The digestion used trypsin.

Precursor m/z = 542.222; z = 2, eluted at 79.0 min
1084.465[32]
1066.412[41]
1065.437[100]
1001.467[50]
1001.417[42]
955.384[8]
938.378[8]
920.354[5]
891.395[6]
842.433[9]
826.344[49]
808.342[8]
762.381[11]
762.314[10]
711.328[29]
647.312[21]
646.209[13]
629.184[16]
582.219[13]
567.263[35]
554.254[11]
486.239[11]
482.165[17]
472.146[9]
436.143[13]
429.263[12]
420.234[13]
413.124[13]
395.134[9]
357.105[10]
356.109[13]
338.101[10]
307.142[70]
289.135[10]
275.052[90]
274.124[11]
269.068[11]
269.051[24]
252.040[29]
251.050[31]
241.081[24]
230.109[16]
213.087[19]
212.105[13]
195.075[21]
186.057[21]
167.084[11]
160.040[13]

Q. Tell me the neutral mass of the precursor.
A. 1082.429 Da, from (m/z − 1.00728) × 2.

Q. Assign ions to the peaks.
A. {"307.14": "y2 +C(cam)K", "420.23": "y3 +L", "567.26": "y4 +M(ox)", "711.33": "y6 +GS", "826.34": "y7 +D", "955.38": "y8 +E", "289.14": "y2-H2O", "808.34": "y7-H2O", "241.08": "b2-NH3", "356.11": "b3-NH3", "413.12": "b4-NH3", "646.21": "b6-H2O", "230.11": "a2"}

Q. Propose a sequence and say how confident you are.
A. QEDGSM(ox)LC(cam)K
Confidence: 99%
Could also be: n/a

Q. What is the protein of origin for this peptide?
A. Thioredoxin reductase (trxB, A0AAE7ANH4, Helicobacter pylori), residues 248 to 256; number of other genes with the same peptide: 5.

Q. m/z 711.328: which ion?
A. m/z 711.328 corresponds to y6, i.e. the last 6 residues (GSMLCK), charge 1+.